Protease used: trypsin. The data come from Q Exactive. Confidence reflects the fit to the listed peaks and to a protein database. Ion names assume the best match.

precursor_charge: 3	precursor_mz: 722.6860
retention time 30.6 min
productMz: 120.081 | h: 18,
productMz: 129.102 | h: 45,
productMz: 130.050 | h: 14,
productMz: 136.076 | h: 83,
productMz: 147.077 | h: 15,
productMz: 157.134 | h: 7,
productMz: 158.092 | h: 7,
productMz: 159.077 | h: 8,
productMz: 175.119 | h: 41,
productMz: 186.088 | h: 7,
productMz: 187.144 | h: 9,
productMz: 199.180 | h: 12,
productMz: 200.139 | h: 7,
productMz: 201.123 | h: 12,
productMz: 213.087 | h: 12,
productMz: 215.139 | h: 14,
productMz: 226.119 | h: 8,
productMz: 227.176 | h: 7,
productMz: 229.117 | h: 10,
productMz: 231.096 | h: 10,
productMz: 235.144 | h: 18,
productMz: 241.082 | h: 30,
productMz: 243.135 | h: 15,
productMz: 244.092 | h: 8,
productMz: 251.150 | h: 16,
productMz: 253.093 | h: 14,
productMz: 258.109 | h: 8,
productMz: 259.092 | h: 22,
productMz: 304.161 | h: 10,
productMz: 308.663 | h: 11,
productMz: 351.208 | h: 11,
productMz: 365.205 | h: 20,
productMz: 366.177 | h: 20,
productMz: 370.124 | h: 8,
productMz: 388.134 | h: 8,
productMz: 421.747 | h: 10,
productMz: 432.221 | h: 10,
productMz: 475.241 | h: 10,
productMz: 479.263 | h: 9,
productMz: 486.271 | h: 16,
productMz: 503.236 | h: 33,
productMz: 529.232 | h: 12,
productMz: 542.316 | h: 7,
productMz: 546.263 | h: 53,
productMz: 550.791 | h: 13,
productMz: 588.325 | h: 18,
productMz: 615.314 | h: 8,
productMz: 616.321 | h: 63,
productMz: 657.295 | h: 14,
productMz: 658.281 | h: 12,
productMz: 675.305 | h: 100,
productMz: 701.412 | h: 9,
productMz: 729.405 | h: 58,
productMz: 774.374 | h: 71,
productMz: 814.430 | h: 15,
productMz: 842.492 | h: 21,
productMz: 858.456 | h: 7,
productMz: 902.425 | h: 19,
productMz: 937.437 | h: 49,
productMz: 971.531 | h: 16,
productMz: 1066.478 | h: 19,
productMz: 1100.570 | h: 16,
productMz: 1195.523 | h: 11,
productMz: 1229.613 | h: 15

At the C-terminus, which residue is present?
Arginine, written R.

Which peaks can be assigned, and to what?
mz,ion
175.119,y1 +R
304.161,y2 +E
432.221,y3 +Q
546.263,y4 +N
675.305,y5 +E
774.374,y6 +V
937.437,y7 +Y
1066.478,y8 +E
1195.523,y9 +E
251.150,b2 +IH
366.177,b3 +D
503.236,b4 +H
616.321,b5 +L
308.663,b5^2+
729.405,b6 +L
365.205,b6^2+
842.492,b7 +L
421.747,b7^2+
971.531,b8 +E
486.271,b8^2+
1100.570,b9 +E
550.791,b9^2+
1229.613,b10 +E
615.314,b10^2+
158.092,y1-NH3
529.232,y4-NH3
657.295,y5-H2O
658.281,y5-NH3
475.241,a4
588.325,a5
701.412,a6
199.180,internal LL-CO
201.123,internal VE-CO
215.139,internal LE-CO
227.176,internal LL
229.117,internal VE
231.096,internal EE-CO
241.082,internal EE-H2O
243.135,internal LE
244.092,internal EN
253.093,internal HD
258.109,internal QE
259.092,internal EE
370.124,internal EEE-H2O
388.134,internal EEE
479.263,internal DHLL
136.076,imm. Y

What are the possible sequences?
IHDHLLLEEEYVENQER, 99%

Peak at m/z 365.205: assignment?
Peak m/z 365.205 -> b6^2+: the first 6 residues (IHDHLL), charge 2+.

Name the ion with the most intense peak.
You are looking at y5 at m/z 675.305, which corresponds to the last 5 residues (ENQER), charge 1+.